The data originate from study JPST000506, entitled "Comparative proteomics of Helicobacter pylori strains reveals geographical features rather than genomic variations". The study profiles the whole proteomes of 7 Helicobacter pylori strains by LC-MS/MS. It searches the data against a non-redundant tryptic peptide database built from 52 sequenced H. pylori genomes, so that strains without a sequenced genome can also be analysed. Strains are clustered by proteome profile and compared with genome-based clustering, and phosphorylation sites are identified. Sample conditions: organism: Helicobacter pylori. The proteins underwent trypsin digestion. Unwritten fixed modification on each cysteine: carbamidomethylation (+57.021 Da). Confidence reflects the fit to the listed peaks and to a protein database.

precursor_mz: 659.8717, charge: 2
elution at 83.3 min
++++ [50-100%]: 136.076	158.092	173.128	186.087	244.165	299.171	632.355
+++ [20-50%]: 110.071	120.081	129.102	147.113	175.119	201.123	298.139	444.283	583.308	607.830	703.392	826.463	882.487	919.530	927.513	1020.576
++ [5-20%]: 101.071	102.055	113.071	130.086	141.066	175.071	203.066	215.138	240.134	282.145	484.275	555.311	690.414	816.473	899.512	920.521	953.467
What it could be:
1. NALTTQFVSLPK [0.99]
Modified residues: none; Elemental formula: C60H99N15O18; Theoretical neutral mass: 1317.7293 Da; Precursor mass error: -0.3 ppm; Explained intensity: 43%; Cleavages seen: 7 of 11; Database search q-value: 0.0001; Protein match: tRNA pseudouridine synthase D (truD, A0A4Y4XCI4); Residues: 83-94; Observed mass: 1317.729 Da; Order not shown by the fragments: N1-A2, T5-Q6, F7-V8, S9-L10
Ions assigned:
101.07,imm(Q)
120.08,imm(F)
129.10,y1-H2O
130.09,y1-NH3
147.11,y1
158.09,a2
186.09,b2
244.17,y2
282.15,b3-NH3
299.17,b3
444.28,y4
690.41,y6
919.53,y8
1020.58,y9